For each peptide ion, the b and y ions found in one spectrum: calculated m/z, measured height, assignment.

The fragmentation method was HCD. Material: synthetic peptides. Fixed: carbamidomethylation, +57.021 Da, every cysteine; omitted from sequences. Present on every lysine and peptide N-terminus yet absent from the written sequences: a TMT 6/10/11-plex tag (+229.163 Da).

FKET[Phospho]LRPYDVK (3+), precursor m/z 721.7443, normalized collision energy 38
376.276	52	y1
377.239	8	b1
425.747	7	y5^2+
432.273	5	b3^2+
475.344	100	y2
503.798	22	y6^2+
560.340	95	y7^2+
590.371	12	y3
657.373	18	b6^2+
734.497	8	b2
753.434	7	y4
787.431	9	b8^2+
850.487	74	y5
863.539	15	b3

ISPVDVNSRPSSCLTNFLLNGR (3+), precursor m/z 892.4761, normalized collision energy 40
175.119	37	y1
232.140	16	y2
343.254	100	b1
346.183	14	y3
430.286	45	b2
459.267	14	y4
527.339	2	b3
572.352	10	y5
599.343	6	b9^2+
626.407	14	b4
719.420	10	y6
734.901	6	b12^2+
741.434	80	b5
814.917	10	b13^2+
817.925	2	y14^2+
833.463	12	y7
840.503	12	b6
861.441	4	y15^2+
871.459	6	b14^2+
918.463	4	y16^2+
921.983	6	b15^2+
934.510	14	y8
954.546	8	b7
967.997	43	y17^2+
979.004	27	b16^2+
1047.595	12	y9
1052.538	6	b17^2+
1109.080	4	b18^2+
1123.571	10	y20^2+
1167.087	16	y21^2+
1207.625	4	y10
1251.155	6	b21^2+
1294.657	6	y11
1381.689	6	y12
1478.742	43	y13

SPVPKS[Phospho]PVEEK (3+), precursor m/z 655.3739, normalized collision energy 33
317.202	77	b1
376.276	27	y1
414.255	1	b2
415.745	3	y5^2+
484.321	29	b5^2+
505.318	26	y2
513.323	49	b3
567.820	23	b6^2+
634.361	42	y3
665.880	8	b8^2+
726.399	19	y8^2+
730.402	6	b9^2+
733.429	3	y4
794.923	3	b10^2+
824.460	11	y10^2+
830.482	100	y5

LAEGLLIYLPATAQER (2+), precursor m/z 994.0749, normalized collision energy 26
175.119	34	y1
304.162	3	y2
343.254	55	b1
414.291	37	b2
432.220	5	y3
503.257	9	y4
543.334	75	b3
600.355	19	b4
604.305	5	y5
675.342	4	y6
713.440	59	b5
772.395	100	y7
826.524	69	b6
885.479	35	y8
939.608	66	b7
1048.542	48	y9
1102.671	19	b8
1161.626	17	y10
1215.755	21	b9
1274.710	6	y11
1444.816	2	y13

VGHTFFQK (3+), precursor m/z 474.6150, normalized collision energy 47
262.163	43	b3^2+
312.687	16	b4^2+
329.239	25	b1
376.276	38	y1
386.260	100	b2
504.334	17	y2
523.319	20	b3
624.367	2	b4
651.403	9	y3
798.471	1	y4

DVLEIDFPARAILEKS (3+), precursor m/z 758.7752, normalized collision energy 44
345.197	100	b1
444.266	51	b2
463.308	20	y2
523.332	1	y7^2+
557.350	36	b3
592.350	14	y3
607.377	4	y9^2+
680.911	37	y10^2+
686.392	51	b4
693.385	3	b10^2+
705.434	17	y4
785.446	1	b12^2+
794.967	2	y12^2+
799.476	7	b5
818.518	7	y5
841.988	1	b13^2+
859.488	1	y13^2+
889.556	7	y6
914.503	47	b6
965.564	2	y15^2+
1061.572	9	b7

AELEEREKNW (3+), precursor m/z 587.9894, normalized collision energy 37
205.097	6	y1
301.207	18	b1
319.140	6	y2
430.250	54	b2
479.264	8	b6^2+
481.274	22	y5^2+
543.334	56	b3
543.785	4	b7^2+
545.796	82	y6^2+
666.859	22	y8^2+
672.377	100	b4
676.398	14	y3
731.380	14	y9^2+
801.419	24	b5
805.441	34	y4
1086.563	6	b7

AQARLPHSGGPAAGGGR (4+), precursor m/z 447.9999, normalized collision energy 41
175.119	27	y1
232.140	6	y2
289.162	15	y3
293.159	5	y7^2+
301.207	14	b1
328.706	67	b4^2+
335.205	25	b7^3+
346.183	87	y4
364.215	10	b8^3+
383.223	19	b9^3+
385.248	38	b5^2+
402.230	35	b10^3+
417.220	100	y5
429.266	13	b2
433.774	63	b6^2+
434.581	5	b11^3+
500.303	13	b3
502.304	35	b7^2+
545.820	9	b8^2+
574.330	40	b9^2+
585.310	13	y7
602.841	92	b10^2+
642.332	7	y8
651.367	5	b11^2+
656.404	4	b4
699.353	8	y9
769.488	2	b5
786.385	5	y10

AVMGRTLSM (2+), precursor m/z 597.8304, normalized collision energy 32
150.058	19	y1
237.090	51	y2
301.207	53	b1
350.174	3	y3
372.723	47	b5^2+
398.196	43	y7^2+
400.276	42	b2
423.247	26	b6^2+
479.789	32	b7^2+
523.305	100	b8^2+
531.316	40	b3
588.338	38	b4
664.345	24	y6
795.385	46	y7
894.454	67	y8
1045.603	3	b8

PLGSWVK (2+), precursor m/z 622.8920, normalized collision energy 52
327.223	15	b1
376.276	100	y1
440.307	50	b2
475.344	38	y2
497.328	53	b3
584.361	49	b4
661.423	7	y3
748.456	4	y4
770.440	6	b5
805.477	4	y5
918.561	3	y6

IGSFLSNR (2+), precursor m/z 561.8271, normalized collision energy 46
175.119	77	y1
289.162	12	y2
343.254	26	b1
376.194	13	y3
400.276	22	b2
487.308	100	b3
489.278	9	y4
634.376	71	b4
636.346	7	y5
723.378	5	y6
747.460	15	b5
780.400	27	y7
834.492	4	b6

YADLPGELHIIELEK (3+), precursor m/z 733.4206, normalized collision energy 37
376.276	41	y1
393.234	8	b1
464.271	7	b2
487.310	3	y6^2+
505.318	35	y2
555.840	6	y7^2+
579.298	72	b3
612.382	1	y8^2+
613.324	62	b9^2+
618.402	44	y3
669.866	14	b10^2+
692.382	83	b4
705.414	1	y10^2+
726.408	4	b11^2+
747.445	60	y4
753.940	3	y11^2+
789.434	3	b5
790.930	5	b12^2+
810.482	2	y12^2+
846.456	15	b6
847.472	7	b13^2+
860.529	100	y5
973.613	38	y6
975.498	80	b7
1088.583	83	b8
1110.672	6	y7
1225.641	2	b9
1506.873	1	y11